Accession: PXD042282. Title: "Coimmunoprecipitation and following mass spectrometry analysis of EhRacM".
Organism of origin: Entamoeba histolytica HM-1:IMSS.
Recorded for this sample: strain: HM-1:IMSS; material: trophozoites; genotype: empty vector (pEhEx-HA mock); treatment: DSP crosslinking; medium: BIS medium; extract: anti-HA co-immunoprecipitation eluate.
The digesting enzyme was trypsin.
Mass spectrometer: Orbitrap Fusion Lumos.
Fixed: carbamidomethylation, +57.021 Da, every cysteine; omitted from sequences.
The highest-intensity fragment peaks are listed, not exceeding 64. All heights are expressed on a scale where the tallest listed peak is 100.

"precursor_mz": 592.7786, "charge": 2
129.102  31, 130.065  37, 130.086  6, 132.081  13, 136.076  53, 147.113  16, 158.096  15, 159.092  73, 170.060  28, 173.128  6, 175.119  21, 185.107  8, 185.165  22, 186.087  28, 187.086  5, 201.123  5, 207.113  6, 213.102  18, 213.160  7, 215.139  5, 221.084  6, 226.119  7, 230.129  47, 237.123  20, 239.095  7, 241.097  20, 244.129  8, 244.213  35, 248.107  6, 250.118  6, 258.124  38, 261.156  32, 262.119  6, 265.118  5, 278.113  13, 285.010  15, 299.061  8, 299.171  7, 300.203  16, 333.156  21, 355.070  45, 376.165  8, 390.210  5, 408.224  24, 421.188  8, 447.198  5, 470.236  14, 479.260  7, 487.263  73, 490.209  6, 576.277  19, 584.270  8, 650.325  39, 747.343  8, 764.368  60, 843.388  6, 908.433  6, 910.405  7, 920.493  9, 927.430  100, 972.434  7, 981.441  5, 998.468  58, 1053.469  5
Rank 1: WAYNYPTNR
Assignment confidence: almost certain
Molecular formula: C55H73N15O15
Monoisotopic mass: 1183.5411 Da
Precursor error: +1.3 ppm
Bonds covered: 7 of 8
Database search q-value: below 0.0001
Protein match: Peptidase C1A papain C-terminal domain-containing protein (EHI_152220, C4LSR0)
Residues the ladder does not order: T7-N8
Peak assignments:
927.43  y7
487.26  y4
159.09  immonium W
764.37  y6
998.47  y8
136.08  immonium Y
230.13  a2
650.33  y5
258.12  b2
175.12  y1
470.24  y4-NH3
278.11  internal-YN
584.27  prec-NH3++
747.34  y6-NH3
421.19  b3
910.41  y7-NH3
250.12  internal-YN-CO
390.21  y3
981.44  y8-NH3